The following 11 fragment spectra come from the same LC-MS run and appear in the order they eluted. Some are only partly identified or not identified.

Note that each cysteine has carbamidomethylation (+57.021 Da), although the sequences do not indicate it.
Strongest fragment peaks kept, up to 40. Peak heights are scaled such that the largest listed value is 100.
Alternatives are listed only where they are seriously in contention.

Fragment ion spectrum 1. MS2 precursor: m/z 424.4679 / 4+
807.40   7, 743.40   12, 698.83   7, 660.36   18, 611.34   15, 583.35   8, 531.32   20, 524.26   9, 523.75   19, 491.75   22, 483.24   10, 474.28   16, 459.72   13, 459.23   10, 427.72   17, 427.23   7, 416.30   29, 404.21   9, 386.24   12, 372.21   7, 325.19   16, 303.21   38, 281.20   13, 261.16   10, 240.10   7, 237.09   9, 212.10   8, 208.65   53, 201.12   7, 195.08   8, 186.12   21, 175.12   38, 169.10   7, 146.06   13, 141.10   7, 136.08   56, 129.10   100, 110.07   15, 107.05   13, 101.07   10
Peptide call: GKLSYT[Dehydrated]QQM[Oxidation]EDLKR, more likely than not
Measured neutral mass: 1693.842 Da
Explained peaks: y1+ at 175.12, y2+ at 303.21, y3+ at 416.30, y3++ at 208.65, y4+ at 531.32, y6+ at 807.40, y6++ at 404.21, y11++ at 698.83, b2+ at 186.12, b4+ at 386.24, y6-CH4SO+ at 743.40, y6-CH4SO++ at 372.21, y7-H2O++ at 459.23, y7-NH3++ at 459.72, y8-NH3++ at 523.75, b2-NH3+ at 169.10, b3-H2O+ at 281.20, b3-H2O++ at 141.10, int. LS at 201.12, int. T[Dehydrated]Q at 212.10, imm(Q) at 101.07, imm(Y) at 136.08

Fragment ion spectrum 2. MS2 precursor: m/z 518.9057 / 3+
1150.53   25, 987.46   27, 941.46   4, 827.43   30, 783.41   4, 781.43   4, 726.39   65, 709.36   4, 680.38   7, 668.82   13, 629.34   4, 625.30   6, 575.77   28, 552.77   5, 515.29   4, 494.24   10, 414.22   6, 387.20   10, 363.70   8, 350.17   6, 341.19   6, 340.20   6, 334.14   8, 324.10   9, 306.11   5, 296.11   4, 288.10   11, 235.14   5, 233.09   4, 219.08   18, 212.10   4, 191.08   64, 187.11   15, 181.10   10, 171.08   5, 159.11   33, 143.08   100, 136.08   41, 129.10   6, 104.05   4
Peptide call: SMSVYCTPNKPS[Formyl]R, highly likely
Matched intensity: 73%
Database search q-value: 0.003
Measured neutral mass: 1553.695 Da
Explained peaks: y3+ at 387.20, y4+ at 515.29, y5+ at 629.34, y6+ at 726.39, y6++ at 363.70, y7+ at 827.43, y7++ at 414.22, y8+ at 987.46, y8++ at 494.24, y9+ at 1150.53, y9++ at 575.77, y10++ at 625.30, y11++ at 668.82, b2+ at 219.08, b3+ at 306.11, y6-NH3+ at 709.36, b3-H2O+ at 288.10, a2+ at 191.08, int. SV-CO at 159.11, int. SV at 187.11, int. PN at 212.10, int. YC-CO at 296.11, int. YC at 324.10, int. PNK at 340.20, int. SVY at 350.17, imm(M) at 104.05, imm(Y) at 136.08

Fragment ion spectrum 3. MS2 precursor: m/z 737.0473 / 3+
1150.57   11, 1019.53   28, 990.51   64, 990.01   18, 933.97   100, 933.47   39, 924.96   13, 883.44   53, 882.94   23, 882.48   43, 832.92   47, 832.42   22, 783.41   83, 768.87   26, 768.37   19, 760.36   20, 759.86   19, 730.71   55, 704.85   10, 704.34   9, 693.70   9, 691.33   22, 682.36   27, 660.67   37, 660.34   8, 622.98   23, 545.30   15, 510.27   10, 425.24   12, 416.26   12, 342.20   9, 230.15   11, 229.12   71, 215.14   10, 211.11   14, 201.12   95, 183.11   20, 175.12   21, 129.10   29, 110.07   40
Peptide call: EVITTKQEQMHVTHEQIR selected as M+2, almost certain
Matched intensity: 91%
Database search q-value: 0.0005
Measured neutral mass: 2208.120 Da (M+2 peak)
Explained peaks: y1+ at 175.12, y3+ at 416.26, y4+ at 545.30, y5+ at 682.36, y6+ at 783.41, y7+ at 882.48, y8+ at 1019.53, y8++ at 510.27, y9+ at 1150.57, y11++ at 704.34, y12++ at 768.37, y13++ at 832.42, y14++ at 882.94, y15++ at 933.47, y16++ at 990.01, y16+++ at 660.34, b2+ at 229.12, b3+ at 342.20, y12-NH3++ at 759.86, y15-NH3++ at 924.96, b2-H2O+ at 211.11, b4-H2O+ at 425.24, a2+ at 201.12, precursor-NH3+++ at 730.71, int. IT at 215.14, int. TK at 230.15, imm(H) at 110.07, y16+++ isotope at 660.67, y11++ isotope at 704.85, y12-NH3++ isotope at 760.36, y12++ isotope at 768.87, y13++ isotope at 832.92, y14++ isotope at 883.44, y15++ isotope at 933.97, y16++ isotope at 990.51

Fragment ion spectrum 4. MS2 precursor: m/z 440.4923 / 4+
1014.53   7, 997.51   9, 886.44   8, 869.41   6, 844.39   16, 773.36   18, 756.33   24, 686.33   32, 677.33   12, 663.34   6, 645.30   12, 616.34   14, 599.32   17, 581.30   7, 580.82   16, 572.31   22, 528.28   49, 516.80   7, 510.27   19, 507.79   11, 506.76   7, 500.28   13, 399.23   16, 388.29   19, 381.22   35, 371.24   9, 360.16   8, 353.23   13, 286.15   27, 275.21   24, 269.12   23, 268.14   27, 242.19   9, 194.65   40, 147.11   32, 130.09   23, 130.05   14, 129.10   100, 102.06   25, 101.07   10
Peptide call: ERLEAQT[Formyl]RPFDLKK, highly likely
Matched intensity: 83%
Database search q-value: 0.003
Measured neutral mass: 1757.940 Da
Explained peaks: y1+ at 147.11, y2+ at 275.21, y3+ at 388.29, y3++ at 194.65, y8++ at 516.80, y9++ at 580.82, y10++ at 616.34, b2+ at 286.15, b3+ at 399.23, b4+ at 528.28, b5+ at 599.32, b8++ at 506.76, b11++ at 686.33, y1-H2O+ at 129.10, y1-NH3+ at 130.09, y8-H2O++ at 507.79, y9-NH3++ at 572.31, b2-H2O+ at 268.14, b2-NH3+ at 269.12, b3-H2O+ at 381.22, b4-H2O+ at 510.27, b5-H2O+ at 581.30, b11-H2O++ at 677.33, a1+ at 102.06, a3+ at 371.24, a4+ at 500.28, int. LK at 242.19, int. PFD at 360.16, imm(Q) at 101.07

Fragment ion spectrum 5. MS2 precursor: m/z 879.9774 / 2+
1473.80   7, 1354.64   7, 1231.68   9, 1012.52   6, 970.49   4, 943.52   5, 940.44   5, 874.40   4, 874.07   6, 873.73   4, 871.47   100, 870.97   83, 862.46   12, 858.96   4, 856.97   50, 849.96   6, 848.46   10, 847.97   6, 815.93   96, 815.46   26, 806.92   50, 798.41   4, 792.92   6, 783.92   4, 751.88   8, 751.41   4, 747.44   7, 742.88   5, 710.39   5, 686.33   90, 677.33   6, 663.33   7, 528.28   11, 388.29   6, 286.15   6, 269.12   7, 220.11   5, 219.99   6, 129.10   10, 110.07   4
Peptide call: ERLEAQT[Formyl]RPFDLKK, highly likely
Matched intensity: 63%
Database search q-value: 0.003
Measured neutral mass: 1757.940 Da
Explained peaks: y3+ at 388.29, y6+ at 747.44, y10+ at 1231.68, y12+ at 1473.80, y13++ at 815.46, b2+ at 286.15, b4+ at 528.28, b8+ at 1012.52, b11++ at 686.33, b12++ at 742.88, b13++ at 806.92, y1-H2O+ at 129.10, b2-NH3+ at 269.12, b11-NH3+ at 1354.64, b11-H2O++ at 677.33, b13-NH3++ at 798.41, precursor-H2O++ at 870.97, precursor-NH3++ at 871.47

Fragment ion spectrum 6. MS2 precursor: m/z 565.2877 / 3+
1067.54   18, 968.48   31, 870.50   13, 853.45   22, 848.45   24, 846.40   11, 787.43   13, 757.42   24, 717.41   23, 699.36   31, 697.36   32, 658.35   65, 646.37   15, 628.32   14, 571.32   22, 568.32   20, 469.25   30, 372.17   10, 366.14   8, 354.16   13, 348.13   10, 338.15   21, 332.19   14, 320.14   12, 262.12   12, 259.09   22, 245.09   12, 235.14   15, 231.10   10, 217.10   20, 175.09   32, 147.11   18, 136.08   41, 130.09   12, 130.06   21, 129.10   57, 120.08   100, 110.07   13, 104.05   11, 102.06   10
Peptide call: KAIT[Formyl]DAAM[Oxidation]MAEELKK, less likely
Measured neutral mass: 1692.841 Da
Explained peaks: y1+ at 147.11, y5+ at 646.37, y6+ at 717.41, y7+ at 848.45, b6+ at 628.32, b7+ at 699.36, b8+ at 846.40, y1-H2O+ at 129.10, y1-NH3+ at 130.09, imm(E) at 102.06, imm(M) at 104.05

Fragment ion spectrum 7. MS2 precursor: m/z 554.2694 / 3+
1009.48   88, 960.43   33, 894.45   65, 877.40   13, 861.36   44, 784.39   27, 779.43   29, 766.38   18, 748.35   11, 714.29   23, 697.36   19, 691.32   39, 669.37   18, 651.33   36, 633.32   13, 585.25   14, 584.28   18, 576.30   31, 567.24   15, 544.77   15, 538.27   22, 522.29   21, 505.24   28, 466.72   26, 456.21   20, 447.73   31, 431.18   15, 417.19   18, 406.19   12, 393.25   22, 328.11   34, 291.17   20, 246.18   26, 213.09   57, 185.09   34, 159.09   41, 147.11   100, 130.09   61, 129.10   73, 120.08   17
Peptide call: NRPTS[Formyl]ISWDGLDSGK, less likely; else NRPT[Formyl]SISWDGLDSGK, less likely; else NRPTSIS[Formyl]WDGLDSGK, less likely; else [Formyl]-NRPTSISWDGLDSGK, less likely
The doubt is over which residue is modified.
Measured neutral mass: 1659.786 Da
Explained peaks for the leading candidate: y1+ at 147.11, y3+ at 291.17, y4+ at 406.19, y6+ at 576.30, y7+ at 691.32, y8+ at 877.40, b5+ at 584.28, b6+ at 697.36, b7+ at 784.39, y1-H2O+ at 129.10, y1-NH3+ at 130.09, b7-H2O+ at 766.38, a6+ at 669.37, imm(W) at 159.09

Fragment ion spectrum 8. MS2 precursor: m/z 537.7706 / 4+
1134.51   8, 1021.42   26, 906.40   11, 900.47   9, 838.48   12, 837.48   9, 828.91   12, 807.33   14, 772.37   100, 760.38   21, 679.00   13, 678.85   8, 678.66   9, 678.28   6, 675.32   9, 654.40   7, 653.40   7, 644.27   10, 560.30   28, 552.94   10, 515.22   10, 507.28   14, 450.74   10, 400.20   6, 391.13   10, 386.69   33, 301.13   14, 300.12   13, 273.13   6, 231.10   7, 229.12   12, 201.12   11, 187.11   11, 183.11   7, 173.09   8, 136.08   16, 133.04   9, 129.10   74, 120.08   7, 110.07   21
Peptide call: IDVYHYEVDIKPDKCPR selected as M+1, almost certain
Matched intensity: 62%
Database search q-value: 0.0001
Measured neutral mass: 2147.053 Da (M+1 peak)
Explained peaks: y4+ at 560.30, y5+ at 675.32, y6+ at 772.37, y6++ at 386.69, y7+ at 900.47, y7++ at 450.74, y8++ at 507.28, y11++ at 678.85, y12++ at 760.38, y13++ at 828.91, y13+++ at 552.94, y16+++ at 678.66, b2+ at 229.12, b9+ at 1134.51, a2+ at 201.12, int. YH-CO at 273.13, int. YH at 301.13, int. VYH at 400.20, int. DVYH at 515.22, imm(H) at 110.07, imm(C(cam)) at 133.04, imm(Y) at 136.08, y16+++ isotope at 679.00

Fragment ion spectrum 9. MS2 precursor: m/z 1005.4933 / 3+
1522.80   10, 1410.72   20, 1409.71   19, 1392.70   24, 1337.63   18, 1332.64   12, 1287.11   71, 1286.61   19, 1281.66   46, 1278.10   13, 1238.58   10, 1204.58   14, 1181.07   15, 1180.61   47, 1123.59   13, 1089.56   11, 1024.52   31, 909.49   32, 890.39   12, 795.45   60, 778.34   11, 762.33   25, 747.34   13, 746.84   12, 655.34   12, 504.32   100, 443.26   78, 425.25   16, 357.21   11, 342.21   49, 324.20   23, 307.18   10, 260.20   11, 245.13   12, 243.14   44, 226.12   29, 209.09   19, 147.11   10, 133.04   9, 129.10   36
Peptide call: NKVTPN[Deamidated]GYTLDQCIQTGVDNPGHPFIK, almost certain
Matched intensity: 80%
Measured neutral mass: 3013.458 Da
Explained peaks: y1+ at 147.11, y2+ at 260.20, y4+ at 504.32, y7+ at 795.45, y8+ at 909.49, y9+ at 1024.52, y10+ at 1123.59, y11+ at 1180.61, y12+ at 1281.66, y13+ at 1409.71, y14+ at 1522.80, y23++ at 1286.61, b2+ at 243.14, b3+ at 342.21, b4+ at 443.26, b6+ at 655.34, b10+ at 1089.56, b11+ at 1204.58, b12+ at 1332.64, b13++ at 746.84, y1-H2O+ at 129.10, y13-NH3+ at 1392.70, y23-NH3++ at 1278.10, b2-NH3+ at 226.12, b3-H2O+ at 324.20, b4-H2O+ at 425.25, int. PF at 245.13, imm(C(cam)) at 133.04, b13++ isotope at 747.34, y13+ isotope at 1410.72

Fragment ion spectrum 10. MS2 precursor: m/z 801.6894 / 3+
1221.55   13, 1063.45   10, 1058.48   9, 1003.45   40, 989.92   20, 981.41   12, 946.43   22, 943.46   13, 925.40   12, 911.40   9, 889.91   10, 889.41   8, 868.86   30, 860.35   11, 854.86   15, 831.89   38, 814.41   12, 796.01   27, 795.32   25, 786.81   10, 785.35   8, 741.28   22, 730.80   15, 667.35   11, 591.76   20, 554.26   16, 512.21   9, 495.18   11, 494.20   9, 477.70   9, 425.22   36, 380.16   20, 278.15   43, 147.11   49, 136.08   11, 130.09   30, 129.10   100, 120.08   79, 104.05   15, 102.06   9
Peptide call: D[Dehydrated]GDKNNDGRIDYDEFLEFMK, about even; else DGD[Dehydrated]KNNDGRIDYDEFLEFMK, about even
The doubt is over which residue is modified.
Measured neutral mass: 2402.046 Da
Explained peaks for the leading candidate: y1+ at 147.11, y2+ at 278.15, y3+ at 425.22, y4+ at 554.26, y5+ at 667.35, y6+ at 814.41, y7+ at 943.46, y8+ at 1058.48, y9+ at 1221.55, y13++ at 831.89, y14++ at 889.41, y15++ at 946.43, y16++ at 1003.45, b5+ at 512.21, b7+ at 741.28, b9++ at 477.70, b11++ at 591.76, b13++ at 730.80, b14++ at 795.32, b15++ at 868.86, b16++ at 925.40, b17++ at 989.92, b18++ at 1063.45, y1-H2O+ at 129.10, y1-NH3+ at 130.09, b4-H2O+ at 380.16, b5-H2O+ at 494.20, b5-NH3+ at 495.18, b14-NH3++ at 786.81, b15-NH3++ at 860.35, b17-NH3++ at 981.41, precursor-NH3+++ at 796.01, imm(E) at 102.06, imm(M) at 104.05, imm(F) at 120.08, imm(Y) at 136.08, y14++ isotope at 889.91

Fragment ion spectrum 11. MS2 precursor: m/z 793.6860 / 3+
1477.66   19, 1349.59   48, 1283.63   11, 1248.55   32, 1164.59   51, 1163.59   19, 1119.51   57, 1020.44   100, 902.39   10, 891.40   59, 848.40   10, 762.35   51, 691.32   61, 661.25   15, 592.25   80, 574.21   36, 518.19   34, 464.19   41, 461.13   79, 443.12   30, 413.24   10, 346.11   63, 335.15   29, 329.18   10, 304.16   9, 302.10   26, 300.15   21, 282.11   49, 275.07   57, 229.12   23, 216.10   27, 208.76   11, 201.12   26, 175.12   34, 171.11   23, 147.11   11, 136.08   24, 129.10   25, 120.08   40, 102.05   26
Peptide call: [Formyl]-MDADLSQLQTEVEEAVQECR, highly likely
Matched intensity: 78%
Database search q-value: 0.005
Measured neutral mass: 2378.036 Da
Explained peaks: y1+ at 175.12, y2+ at 335.15, y3+ at 464.19, y4+ at 592.25, y5+ at 691.32, y6+ at 762.35, y7+ at 891.40, y8+ at 1020.44, y9+ at 1119.51, y10+ at 1248.55, y11+ at 1349.59, y12+ at 1477.66, b2+ at 275.07, b3+ at 346.11, b4+ at 461.13, b5+ at 574.21, b6+ at 661.25, b8+ at 902.39, b4-H2O+ at 443.12, int. AV at 171.11, int. LS at 201.12, int. SQ at 216.10, int. DL at 229.12, int. ADL at 300.15, int. DAD at 302.10, int. LSQ at 329.18, imm(E) at 102.05

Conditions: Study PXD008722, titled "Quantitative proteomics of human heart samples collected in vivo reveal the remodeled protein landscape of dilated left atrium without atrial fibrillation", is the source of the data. The sample was sourced from Homo sapiens. Sample details: material: right atrium biopsy; clinical group: mitral valve regurgitation; fraction: 12. Digested with trypsin. Tandem mass spectra were obtained on Q Exactive by means of HCD fragmentation.